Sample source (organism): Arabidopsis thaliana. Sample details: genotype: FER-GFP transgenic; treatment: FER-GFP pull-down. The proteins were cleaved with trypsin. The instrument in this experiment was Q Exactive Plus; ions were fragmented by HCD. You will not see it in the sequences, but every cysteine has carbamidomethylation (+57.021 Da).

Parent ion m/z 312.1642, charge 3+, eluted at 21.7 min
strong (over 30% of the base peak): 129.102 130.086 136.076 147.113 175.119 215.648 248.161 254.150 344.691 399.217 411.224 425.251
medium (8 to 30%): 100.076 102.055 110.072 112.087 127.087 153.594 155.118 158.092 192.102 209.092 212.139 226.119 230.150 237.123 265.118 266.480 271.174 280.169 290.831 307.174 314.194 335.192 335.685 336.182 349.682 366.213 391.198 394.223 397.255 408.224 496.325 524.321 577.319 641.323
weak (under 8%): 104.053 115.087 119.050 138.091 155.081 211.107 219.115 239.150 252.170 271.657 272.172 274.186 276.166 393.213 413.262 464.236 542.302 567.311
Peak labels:
102.055,imm. E
104.053,imm. M
112.087,imm. R-NH3
158.092,y1-NH3
175.119,y1
215.648,y3++
219.115,a2
271.657,y4-NH3++
280.169,y4++
290.831,parent-CH4SO+++
314.194,y2-NH3
335.685,y5-H2O++
344.691,y5++
394.223,y6++
413.262,y3-NH3
542.302,y4-NH3
What it could be:
* M[Oxidation]VEEVRR | firm, 99%
Modified residues: oxidation on M1
Chemical formula: C37H67N13O13S
Mass error: +0.6 ppm
Matched intensity: 23%
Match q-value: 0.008
Precursor neutral mass: 933.471 Da
Residues whose order the peaks leave open: V5-R6